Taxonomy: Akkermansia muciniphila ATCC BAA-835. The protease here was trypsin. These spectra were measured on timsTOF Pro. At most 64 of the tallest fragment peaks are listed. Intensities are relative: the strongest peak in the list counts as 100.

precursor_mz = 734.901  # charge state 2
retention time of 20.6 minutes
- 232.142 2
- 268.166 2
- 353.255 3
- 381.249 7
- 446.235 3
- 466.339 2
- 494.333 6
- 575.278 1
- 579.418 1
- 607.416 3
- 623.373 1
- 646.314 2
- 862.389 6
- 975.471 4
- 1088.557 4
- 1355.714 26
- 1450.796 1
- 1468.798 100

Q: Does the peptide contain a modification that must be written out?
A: No, nothing to report.

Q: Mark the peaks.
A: 232.142: y2 +GR; 446.235: y4 +VD; 575.278: y5 +E; 646.314: y6 +A; 862.389: y8 +ES; 975.471: y9 +L; 1088.557: y10 +L; 1355.714: y13 +PGL; 268.166: b3 +IPG; 381.249: b4 +L; 494.333: b5 +L; 607.416: b6 +L; 353.255: a4; 466.339: a5; 579.418: a6; 1468.798: p; 623.373: int(PGLLLE)

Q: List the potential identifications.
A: {"IPGLLLESAEVDGR": "very strong"}

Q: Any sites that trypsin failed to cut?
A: There are none.

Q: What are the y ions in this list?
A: y2, y4, y5, y6, y8, y9, y10 and y13.

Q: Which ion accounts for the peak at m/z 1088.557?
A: Ion: y10. m/z: 1088.557. Corresponds to the last 10 residues (LLESAEVDGR), charge 1+.